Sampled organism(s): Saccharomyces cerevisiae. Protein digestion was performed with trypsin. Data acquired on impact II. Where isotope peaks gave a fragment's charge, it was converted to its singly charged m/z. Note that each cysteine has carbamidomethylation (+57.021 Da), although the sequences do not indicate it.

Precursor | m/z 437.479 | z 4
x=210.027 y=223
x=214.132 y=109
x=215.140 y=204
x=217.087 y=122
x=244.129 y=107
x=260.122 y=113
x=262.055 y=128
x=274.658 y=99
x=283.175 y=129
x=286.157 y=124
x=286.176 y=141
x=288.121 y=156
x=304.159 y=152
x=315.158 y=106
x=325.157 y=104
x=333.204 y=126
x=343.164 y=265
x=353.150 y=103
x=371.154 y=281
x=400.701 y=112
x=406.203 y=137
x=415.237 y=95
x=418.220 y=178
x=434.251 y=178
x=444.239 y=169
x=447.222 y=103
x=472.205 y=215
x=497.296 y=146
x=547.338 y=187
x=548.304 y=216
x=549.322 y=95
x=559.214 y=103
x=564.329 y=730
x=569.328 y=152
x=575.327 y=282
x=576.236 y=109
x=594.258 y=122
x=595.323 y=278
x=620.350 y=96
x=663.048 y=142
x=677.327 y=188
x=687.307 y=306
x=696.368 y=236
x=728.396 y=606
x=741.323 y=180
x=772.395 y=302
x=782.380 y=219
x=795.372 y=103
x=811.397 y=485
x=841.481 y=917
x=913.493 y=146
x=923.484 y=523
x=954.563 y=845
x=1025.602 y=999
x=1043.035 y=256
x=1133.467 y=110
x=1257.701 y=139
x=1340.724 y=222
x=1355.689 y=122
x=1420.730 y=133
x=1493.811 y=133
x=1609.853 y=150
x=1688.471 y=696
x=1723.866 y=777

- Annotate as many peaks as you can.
  728.396 -> y5 | 841.481 -> y6 +L | 954.563 -> y7 +L | 1025.602 -> y8 +A | 1257.701 -> y10 +MT | 260.122 -> b3 +TGT | 548.304 -> y4-NH3 | 274.658 -> y4-NH3²⁺ | 620.350 -> y10-H2O²⁺ | 1340.724 -> y11-H2O | 371.154 -> b4-H2O | 472.205 -> b5-H2O | 286.176 -> internal TAL | 288.121 -> internal GTE

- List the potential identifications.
  TGTETMTALLYPHRR
P(correct): 99%